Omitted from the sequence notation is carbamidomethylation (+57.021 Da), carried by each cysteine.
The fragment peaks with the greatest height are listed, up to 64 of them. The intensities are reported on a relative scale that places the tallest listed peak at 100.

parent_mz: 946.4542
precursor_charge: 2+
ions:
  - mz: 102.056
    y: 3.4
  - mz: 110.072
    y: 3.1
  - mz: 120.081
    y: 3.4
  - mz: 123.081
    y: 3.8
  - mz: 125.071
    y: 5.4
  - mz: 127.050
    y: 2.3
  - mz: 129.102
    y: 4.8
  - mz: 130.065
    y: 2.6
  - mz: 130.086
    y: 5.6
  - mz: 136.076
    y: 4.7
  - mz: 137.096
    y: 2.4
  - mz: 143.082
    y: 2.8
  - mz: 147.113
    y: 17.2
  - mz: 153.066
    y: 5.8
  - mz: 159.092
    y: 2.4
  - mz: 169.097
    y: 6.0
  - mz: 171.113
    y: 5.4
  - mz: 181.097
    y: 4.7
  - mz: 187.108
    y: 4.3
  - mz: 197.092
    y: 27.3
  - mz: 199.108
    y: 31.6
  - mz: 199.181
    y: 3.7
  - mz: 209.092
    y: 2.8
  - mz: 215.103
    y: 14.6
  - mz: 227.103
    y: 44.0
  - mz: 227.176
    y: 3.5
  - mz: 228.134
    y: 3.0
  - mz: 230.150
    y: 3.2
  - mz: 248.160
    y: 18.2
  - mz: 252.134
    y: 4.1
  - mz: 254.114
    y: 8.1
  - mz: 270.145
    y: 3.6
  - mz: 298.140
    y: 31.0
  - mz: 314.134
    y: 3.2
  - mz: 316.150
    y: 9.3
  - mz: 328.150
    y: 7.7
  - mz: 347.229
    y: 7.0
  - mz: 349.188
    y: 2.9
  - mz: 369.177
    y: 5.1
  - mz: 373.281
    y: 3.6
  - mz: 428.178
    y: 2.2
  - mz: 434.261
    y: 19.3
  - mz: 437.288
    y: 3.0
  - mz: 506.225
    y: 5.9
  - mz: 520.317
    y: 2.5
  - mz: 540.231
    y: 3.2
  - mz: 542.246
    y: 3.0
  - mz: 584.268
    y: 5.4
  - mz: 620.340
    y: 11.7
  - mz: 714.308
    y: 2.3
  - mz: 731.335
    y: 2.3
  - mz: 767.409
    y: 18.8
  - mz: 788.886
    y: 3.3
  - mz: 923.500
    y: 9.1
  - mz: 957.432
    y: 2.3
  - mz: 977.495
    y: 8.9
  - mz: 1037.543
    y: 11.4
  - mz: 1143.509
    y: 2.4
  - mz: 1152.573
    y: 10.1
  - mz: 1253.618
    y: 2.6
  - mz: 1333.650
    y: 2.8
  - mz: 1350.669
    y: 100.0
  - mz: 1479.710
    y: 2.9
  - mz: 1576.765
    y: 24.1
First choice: [+26.0157]-TSTPEPTDNGVFWSVTK
ID confidence: 85%
Other contenders: something unlisted, probability 15%
Monoisotopic mass: 1890.9000 Da
Explained intensity: 82%
Bonds covered: 14 of 16
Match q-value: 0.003
Neutral mass: 1890.894 Da
Fragment matches:
102.056  imm(E)
120.081  imm(F)
129.102  y1-H2O
130.086  y1-NH3
147.113  y1
159.092  imm(W)
171.113  TP-CO internal
181.097  TP-H2O internal
187.108  a2
197.092  b2-H2O
199.108  TP internal
209.092  PE-H2O internal
215.103  b2
227.103  PE internal
230.150  y2-H2O
248.160  y2
298.140  b3-H2O
314.134  PTD internal
316.150  b3
328.150  TPE internal
347.229  y3
428.178  PTDN internal
434.261  y4
540.231  PEPTD internal
542.246  b5
584.268  PTDNGV internal
620.340  y5
767.409  y6
788.886  y14(2+)
923.500  y8
1037.543  y9
1152.573  y10
1253.618  y11
1333.650  y12-NH3
1350.669  y12
1479.710  y13
1576.765  y14

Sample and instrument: Sample organism: Nicotiana benthamiana. Sample conditions: material: leaf; extract: streptavidin-enriched biotinylated proteins; treatment: biotin labelling; method: Q Exactive HF, top7; pooled peak list. The enzyme used for digestion was trypsin. The software merged each recognised isotope cluster into one peak at charge 1.